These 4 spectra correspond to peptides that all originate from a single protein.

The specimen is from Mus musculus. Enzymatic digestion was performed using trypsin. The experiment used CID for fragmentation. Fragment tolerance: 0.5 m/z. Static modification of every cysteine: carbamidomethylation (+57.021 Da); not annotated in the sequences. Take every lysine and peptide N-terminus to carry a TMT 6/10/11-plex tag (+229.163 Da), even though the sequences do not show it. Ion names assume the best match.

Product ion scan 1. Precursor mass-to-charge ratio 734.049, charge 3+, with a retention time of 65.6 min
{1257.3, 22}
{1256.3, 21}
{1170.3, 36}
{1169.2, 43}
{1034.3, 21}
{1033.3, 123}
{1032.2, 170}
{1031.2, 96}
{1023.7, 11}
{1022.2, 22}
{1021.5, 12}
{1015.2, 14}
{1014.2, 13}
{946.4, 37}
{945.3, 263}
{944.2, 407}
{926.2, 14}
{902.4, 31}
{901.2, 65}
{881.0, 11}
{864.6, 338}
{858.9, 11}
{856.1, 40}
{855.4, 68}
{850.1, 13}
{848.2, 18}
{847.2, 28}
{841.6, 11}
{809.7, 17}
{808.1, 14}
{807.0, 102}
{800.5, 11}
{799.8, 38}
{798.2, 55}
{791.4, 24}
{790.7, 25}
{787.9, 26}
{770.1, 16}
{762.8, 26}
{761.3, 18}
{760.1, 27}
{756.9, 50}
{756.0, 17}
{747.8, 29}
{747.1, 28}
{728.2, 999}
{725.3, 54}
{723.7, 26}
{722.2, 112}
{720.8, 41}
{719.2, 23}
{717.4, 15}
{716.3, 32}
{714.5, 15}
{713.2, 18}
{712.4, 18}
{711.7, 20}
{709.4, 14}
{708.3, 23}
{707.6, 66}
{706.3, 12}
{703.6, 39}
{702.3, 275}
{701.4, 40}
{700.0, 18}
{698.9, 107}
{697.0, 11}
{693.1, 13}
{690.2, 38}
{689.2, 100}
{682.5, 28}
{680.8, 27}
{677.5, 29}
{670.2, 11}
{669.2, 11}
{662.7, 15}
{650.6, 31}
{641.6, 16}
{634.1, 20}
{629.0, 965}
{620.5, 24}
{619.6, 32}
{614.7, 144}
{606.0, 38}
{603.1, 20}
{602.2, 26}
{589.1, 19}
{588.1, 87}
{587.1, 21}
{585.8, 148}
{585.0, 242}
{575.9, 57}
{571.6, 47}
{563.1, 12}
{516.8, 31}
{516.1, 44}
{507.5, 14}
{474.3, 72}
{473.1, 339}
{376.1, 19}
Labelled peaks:
602.2 y3
689.2 y4
847.2 y6
944.2 y7
1031.2 y8
516.1 y8 2+
807.0 y13 2+
614.7 y15 3+
588.1 b3
901.2 b6
1032.2 b7
1169.2 b8
1256.3 b9
629.0 b9 2+
720.8 b11 2+
799.8 b13 2+
473.1 y2 or b2
864.6 y14 2+ or b14 2+
728.2 p-H2O 3+
589.1 b3 isotope
690.2 y4 isotope
848.2 y6 isotope
902.4 b6 isotope
945.3 y7 isotope
1033.3 b7 isotope
1170.3 b8 isotope
Interpretation: ENDLSIMHSPSASEPK [very strong, 99%]

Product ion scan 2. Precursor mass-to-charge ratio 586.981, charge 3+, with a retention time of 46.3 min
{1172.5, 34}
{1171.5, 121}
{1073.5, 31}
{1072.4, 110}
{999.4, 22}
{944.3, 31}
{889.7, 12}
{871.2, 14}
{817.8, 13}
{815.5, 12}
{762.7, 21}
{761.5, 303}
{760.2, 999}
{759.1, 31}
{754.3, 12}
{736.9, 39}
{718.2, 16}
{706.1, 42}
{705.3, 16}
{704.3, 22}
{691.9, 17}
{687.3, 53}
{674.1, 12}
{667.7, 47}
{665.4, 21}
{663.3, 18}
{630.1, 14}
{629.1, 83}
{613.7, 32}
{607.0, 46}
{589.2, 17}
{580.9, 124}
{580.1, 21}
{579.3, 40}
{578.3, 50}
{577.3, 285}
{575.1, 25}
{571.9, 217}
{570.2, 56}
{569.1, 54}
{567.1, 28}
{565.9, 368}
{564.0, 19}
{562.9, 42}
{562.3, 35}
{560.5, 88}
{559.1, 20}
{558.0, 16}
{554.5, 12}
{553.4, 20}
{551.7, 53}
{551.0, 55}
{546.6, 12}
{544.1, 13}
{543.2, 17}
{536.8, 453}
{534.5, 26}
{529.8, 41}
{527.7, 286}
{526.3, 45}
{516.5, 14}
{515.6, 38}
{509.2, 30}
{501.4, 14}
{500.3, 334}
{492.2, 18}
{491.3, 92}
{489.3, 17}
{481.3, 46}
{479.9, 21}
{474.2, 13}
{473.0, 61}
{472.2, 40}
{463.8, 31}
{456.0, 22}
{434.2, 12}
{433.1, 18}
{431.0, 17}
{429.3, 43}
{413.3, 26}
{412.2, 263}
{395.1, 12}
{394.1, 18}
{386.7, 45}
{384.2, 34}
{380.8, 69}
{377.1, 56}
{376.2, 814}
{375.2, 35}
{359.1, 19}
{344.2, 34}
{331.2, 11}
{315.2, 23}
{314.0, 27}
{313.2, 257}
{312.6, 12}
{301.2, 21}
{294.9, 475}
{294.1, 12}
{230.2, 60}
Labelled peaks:
376.2 y1
491.3 y2
294.9 y3 2+
687.3 y4
999.4 y7
500.3 y7 2+
565.9 y8 2+
301.2 b1
629.1 b4
760.2 b5
944.3 b7
1072.4 b8
536.8 b8 2+
1171.5 b9
570.2 y3-H2O
527.7 b8-H2O 2+
577.3 b9-H2O 2+
580.9 p-H2O 3+
377.1 y1 isotope
492.2 y2 isotope
630.1 b4 isotope
1073.5 b8 isotope
1172.5 b9 isotope
Interpretation: APCAMPSQVPDK [very strong, 99%]

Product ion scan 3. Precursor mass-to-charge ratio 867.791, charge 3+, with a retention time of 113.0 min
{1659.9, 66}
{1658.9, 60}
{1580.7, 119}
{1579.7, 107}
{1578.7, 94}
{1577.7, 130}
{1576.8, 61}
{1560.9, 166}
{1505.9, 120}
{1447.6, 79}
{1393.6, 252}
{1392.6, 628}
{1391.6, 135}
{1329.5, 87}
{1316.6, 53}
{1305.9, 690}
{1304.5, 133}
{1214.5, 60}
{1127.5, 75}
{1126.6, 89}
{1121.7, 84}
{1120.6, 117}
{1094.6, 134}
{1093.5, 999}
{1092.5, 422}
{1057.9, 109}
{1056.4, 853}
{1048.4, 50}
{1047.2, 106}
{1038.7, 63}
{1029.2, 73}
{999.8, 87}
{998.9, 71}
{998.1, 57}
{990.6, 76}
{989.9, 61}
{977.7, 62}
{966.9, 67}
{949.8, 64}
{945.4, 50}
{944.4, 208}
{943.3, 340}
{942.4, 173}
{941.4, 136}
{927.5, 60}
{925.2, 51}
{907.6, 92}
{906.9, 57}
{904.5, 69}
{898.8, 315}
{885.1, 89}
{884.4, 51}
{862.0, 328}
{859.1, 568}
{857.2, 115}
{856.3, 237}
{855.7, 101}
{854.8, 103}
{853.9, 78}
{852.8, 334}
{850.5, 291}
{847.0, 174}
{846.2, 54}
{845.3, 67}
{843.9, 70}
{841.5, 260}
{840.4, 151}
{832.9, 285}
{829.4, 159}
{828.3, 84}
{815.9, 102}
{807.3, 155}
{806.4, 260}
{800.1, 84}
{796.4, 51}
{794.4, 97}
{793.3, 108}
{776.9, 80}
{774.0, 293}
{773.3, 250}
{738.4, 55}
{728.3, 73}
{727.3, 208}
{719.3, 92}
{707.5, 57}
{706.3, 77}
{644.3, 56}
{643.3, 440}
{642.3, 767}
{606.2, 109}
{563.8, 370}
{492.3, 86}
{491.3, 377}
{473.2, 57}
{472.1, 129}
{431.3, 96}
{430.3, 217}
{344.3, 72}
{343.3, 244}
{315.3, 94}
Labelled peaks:
491.3 y5
606.2 y6
719.3 y7
806.4 y8
943.3 y9
774.0 y15 2+
343.3 b1
727.3 b5
840.4 b6
927.5 b7
1126.6 b9
773.3 b13 2+
1658.9 b14
898.8 b15 2+
942.4 b16 2+
1120.6 b20 2+
1047.2 b18-H2O 2+
315.3 a1
563.8 b9 2+ or y11 2+
1056.4 y10 or b18 2+
862.0 p-H2O 3+
492.3 y5 isotope
728.3 b5 isotope
807.3 y8 isotope
944.4 y9 isotope
1659.9 b14 isotope
Interpretation: LNQAAISQAFSNALHSLDGATSR [very strong, 99%]

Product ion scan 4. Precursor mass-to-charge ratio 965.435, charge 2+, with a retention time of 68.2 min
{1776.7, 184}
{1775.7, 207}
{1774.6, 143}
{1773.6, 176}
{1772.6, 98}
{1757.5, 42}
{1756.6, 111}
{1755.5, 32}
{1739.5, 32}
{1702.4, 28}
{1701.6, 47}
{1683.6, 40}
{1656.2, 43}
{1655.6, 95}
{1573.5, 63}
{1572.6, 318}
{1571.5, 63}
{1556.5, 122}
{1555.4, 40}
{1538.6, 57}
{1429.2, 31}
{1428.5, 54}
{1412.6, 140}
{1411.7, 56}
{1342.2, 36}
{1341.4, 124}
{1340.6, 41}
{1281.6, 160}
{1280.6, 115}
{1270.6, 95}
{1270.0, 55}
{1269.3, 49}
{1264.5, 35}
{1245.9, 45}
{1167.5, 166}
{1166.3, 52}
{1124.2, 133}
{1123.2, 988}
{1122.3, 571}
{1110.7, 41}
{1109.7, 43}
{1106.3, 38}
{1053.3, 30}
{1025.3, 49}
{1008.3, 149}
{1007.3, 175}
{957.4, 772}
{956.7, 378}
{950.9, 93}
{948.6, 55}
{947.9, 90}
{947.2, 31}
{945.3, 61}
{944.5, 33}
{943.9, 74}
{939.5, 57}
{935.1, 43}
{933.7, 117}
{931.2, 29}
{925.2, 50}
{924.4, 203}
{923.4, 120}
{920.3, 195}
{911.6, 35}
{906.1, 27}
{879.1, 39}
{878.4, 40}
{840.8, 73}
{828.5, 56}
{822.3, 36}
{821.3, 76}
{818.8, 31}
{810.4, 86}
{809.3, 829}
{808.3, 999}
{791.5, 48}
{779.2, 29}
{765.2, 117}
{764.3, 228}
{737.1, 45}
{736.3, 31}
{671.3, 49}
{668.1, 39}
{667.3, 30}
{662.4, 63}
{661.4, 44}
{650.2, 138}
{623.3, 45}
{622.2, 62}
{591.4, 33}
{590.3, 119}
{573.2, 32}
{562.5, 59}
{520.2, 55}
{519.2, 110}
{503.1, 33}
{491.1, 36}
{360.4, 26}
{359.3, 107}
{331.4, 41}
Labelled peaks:
503.1 y4
590.3 y5
661.4 y6
808.3 y7
923.4 y8
1280.6 y12
1411.7 y13
1571.5 y14
359.3 b1
519.2 b2
650.2 b3
764.3 b4
821.3 b5
878.4 b6
1007.3 b7
1122.3 b8
1269.3 b9
1340.6 b10
1555.4 b12
1755.5 b14
573.2 y5-NH3
491.1 a2
622.2 a3
736.3 a4
956.7 p-H2O 2+
957.4 p-NH3 2+
360.4 b1 isotope
591.4 y5 isotope
765.2 b4 isotope
822.3 b5 isotope
Interpretation: ECMNGGEDFASQVTR [very strong, 99%]

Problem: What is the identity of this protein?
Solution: Astrotactin-1 (Astn1, Q61137).

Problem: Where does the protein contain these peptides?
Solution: ENDLSIMHSPSASEPK (50-65), ECMNGGEDFASQVTR (256-270), LNQAAISQAFSNALHSLDGATSR (828-850), APCAMPSQVPDK (1099-1110).

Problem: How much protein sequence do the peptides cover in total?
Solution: A total of 66 of 1302 residues (5%).